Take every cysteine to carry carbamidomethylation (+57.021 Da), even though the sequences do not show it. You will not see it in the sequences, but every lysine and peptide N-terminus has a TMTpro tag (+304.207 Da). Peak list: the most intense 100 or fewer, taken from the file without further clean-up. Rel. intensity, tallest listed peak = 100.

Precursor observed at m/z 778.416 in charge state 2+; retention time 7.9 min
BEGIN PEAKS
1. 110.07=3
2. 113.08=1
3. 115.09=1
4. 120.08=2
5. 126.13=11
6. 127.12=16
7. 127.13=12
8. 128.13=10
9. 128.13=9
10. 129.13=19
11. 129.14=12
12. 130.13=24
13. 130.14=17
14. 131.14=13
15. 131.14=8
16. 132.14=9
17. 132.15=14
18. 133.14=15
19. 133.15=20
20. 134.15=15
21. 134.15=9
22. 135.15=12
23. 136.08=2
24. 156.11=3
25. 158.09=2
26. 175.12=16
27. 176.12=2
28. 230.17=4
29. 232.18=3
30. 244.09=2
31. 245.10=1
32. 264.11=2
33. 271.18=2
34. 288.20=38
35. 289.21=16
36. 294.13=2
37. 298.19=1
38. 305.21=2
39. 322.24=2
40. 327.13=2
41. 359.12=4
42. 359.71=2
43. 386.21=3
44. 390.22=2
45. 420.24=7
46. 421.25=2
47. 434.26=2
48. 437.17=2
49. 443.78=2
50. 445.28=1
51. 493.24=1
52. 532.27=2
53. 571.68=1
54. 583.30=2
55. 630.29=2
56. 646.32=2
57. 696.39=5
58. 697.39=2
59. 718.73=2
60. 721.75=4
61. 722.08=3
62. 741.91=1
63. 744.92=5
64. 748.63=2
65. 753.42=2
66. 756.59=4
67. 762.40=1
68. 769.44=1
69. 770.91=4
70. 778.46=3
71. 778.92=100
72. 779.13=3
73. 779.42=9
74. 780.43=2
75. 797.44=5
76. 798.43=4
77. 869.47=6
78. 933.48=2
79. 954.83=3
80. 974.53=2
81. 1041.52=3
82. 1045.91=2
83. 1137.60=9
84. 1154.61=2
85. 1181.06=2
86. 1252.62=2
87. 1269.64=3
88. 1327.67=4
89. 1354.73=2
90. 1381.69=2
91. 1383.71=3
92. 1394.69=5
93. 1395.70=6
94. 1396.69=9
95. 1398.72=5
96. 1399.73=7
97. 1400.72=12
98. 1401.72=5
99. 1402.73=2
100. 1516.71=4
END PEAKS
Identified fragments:
- 126.13: reporter
- 127.12: reporter
- 127.13: reporter
- 128.13: reporter
- 128.13: reporter
- 129.13: reporter
- 129.14: reporter
- 130.13: reporter
- 130.14: reporter
- 131.14: reporter
- 131.14: reporter
- 132.14: reporter
- 132.15: reporter
- 133.14: reporter
- 133.15: reporter
- 134.15: reporter
- 134.15: reporter
- 135.15: reporter
- 136.08: Imm-Y
- 158.09: y1-NH3+
- 175.12: y1+
- 176.12: y1+ isotope
- 271.18: y2-NH3+
- 288.20: y2+
- 289.21: y2+ isotope
- 305.21: tag ion
- 359.12: int NED
- 386.21: y3-NH3+
- 420.24: b1+
- 421.25: b1+ isotope
- 532.27: y4+
- 583.30: b2+
- 646.32: y5+
- 696.39: b3+
- 697.39: b3+ isotope
- 769.44: a4+
- 797.44: b4+
Shortlist:
#1 DYLTLNEDLR [99%]
Chemical formula: C62[13C]7H111N15[15N]2O23; Calculated monoisotopic mass: 1554.8214 Da; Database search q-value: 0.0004; From protein: HLA class I histocompatibility antigen, alpha chain E (HLA-E, P13747); Position in protein: 143-152; Taxon: Homo sapiens

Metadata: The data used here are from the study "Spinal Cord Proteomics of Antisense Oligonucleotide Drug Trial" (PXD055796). Organism(s): Homo sapiens. The peptides come from proteins digested with trypsin. The fragmentation method was HCD, and the measurements were made on Orbitrap Astral.